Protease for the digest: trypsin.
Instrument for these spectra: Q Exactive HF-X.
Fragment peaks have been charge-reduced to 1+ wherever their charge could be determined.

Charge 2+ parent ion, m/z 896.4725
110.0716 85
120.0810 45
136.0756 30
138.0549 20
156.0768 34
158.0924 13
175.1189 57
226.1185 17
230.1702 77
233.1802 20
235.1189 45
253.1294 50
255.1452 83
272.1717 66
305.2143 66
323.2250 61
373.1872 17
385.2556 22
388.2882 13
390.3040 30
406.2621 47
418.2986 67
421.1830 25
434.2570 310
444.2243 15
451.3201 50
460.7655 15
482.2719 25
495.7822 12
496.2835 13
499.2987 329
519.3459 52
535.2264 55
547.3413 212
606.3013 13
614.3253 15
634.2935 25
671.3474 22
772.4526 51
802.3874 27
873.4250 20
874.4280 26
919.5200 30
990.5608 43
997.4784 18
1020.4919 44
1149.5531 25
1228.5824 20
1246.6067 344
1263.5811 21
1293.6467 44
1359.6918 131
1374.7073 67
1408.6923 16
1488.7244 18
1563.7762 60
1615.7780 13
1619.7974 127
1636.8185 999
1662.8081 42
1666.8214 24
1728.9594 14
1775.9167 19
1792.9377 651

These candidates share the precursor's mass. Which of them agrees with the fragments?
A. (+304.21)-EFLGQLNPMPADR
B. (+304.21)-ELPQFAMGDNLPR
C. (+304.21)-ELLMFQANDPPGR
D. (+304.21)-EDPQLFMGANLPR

The peptide is (+304.21)-ELPQFAMGDNLPR (B). Count the b and y ions that match: 2 for A, 15 for B, 3 for C and 6 for D.

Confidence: 99%
Peak identities:
mz,ion
120.0810,imm F
158.0924,y1-17
175.1189,y1
255.1452,y2-17
272.1717,y2
305.2143,cleaved tag
373.1872,PQF internal
385.2556,y3
406.2621,a1
434.2570,b1
444.2243,PQFA internal
482.2719,y4-17
499.2987,y4
519.3459,a2
547.3413,b2
614.3253,y5
671.3474,y6
772.4526,b4
802.3874,y7
873.4250,y8
919.5200,b5
990.5608,b6
1020.4919,y9
1228.5824,y11-17
1293.6467,b9